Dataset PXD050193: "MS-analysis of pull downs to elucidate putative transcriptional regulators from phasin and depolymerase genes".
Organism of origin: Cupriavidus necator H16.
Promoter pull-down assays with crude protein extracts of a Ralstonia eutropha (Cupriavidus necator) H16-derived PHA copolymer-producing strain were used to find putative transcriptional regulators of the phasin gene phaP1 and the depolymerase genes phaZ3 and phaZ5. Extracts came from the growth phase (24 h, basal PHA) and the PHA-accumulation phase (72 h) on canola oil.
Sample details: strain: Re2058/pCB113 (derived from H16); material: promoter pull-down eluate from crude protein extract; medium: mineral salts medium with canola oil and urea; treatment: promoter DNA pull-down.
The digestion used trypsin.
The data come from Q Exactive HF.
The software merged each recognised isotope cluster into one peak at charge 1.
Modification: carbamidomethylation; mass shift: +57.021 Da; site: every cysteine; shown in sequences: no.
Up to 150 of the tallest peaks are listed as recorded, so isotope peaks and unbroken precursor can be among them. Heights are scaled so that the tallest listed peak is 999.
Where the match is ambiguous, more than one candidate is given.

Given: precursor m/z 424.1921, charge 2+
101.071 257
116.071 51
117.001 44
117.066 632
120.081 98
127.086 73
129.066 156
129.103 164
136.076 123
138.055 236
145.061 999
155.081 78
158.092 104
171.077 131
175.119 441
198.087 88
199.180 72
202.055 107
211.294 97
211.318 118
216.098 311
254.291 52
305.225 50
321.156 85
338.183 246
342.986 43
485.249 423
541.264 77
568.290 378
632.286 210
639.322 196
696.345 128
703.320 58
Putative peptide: SGAM[+15.9949]FYR
Chance of being right: 99%
Modifications: oxidation on M4 | Molecular formula: C37H54N10O11S | Calculated mass: 846.3694 Da | Mass error: +0.3 ppm | Cleavages seen: 5 of 6 | From protein: PhoH family protein (H16_A2270, Q0K9F4) | Residues: 292-298 | Species: Cupriavidus necator | Precursor neutral mass: 846.370 Da
What each peak is: internal GA-CO = 101.07 | a_2+ = 117.07 | immonium F = 120.08 | internal GA = 129.07 | immonium Y = 136.08 | b_2+ = 145.06 | y_1-NH3+ = 158.09 | y_1+ = 175.12 | b_3-H2O+ = 198.09 | b_3+ = 216.10 | y_2-NH3+ = 321.16 | y_2+ = 338.18 | y_3+ = 485.25 | y_4-CH4SO+ = 568.29 | y_4+ = 632.29 | y_5-CH4SO+ = 639.32 | y_6-CH4SO+ = 696.35 | y_5+ = 703.32